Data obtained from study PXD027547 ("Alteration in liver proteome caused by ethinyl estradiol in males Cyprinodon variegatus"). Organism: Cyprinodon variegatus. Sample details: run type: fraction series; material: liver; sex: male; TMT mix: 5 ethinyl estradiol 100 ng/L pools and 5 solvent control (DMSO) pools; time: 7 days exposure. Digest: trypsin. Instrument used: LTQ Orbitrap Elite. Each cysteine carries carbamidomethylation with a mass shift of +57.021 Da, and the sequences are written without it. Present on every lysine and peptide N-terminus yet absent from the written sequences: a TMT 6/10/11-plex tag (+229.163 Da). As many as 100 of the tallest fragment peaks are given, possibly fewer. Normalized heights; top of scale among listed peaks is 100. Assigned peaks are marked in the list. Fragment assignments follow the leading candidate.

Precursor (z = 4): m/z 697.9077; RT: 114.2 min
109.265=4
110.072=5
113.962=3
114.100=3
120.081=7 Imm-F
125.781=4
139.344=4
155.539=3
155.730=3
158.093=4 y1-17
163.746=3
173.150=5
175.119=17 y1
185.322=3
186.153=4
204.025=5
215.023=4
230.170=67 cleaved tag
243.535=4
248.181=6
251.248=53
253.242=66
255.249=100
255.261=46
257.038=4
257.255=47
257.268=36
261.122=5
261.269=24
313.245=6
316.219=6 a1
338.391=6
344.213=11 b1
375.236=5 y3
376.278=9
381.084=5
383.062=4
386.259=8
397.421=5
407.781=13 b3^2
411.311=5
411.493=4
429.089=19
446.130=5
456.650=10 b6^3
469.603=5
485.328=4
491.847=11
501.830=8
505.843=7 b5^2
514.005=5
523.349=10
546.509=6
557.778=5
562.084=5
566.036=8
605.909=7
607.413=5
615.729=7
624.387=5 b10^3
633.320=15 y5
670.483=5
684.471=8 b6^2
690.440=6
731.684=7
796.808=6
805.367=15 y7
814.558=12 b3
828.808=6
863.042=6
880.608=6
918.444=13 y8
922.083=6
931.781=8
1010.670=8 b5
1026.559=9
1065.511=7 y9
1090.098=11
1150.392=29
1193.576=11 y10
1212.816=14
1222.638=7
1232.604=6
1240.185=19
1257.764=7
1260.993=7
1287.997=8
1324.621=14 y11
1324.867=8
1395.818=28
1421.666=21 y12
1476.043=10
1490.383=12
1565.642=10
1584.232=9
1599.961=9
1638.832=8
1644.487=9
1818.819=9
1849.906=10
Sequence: NLKPVKPMQFLGDEETVR (confident, 99%)
Mods: only the fixed ones; Elemental formula: C117[13C]12H213N28[15N]3O34S; Calculated monoisotopic mass: 2787.5926 Da; Mass error: +3.3 ppm; Matched intensity: 23%; Source protein: Phosphoglycerate mutase (A0A3Q2CZN2); Protein positions: 222-239; Measured neutral mass: 2787.602 Da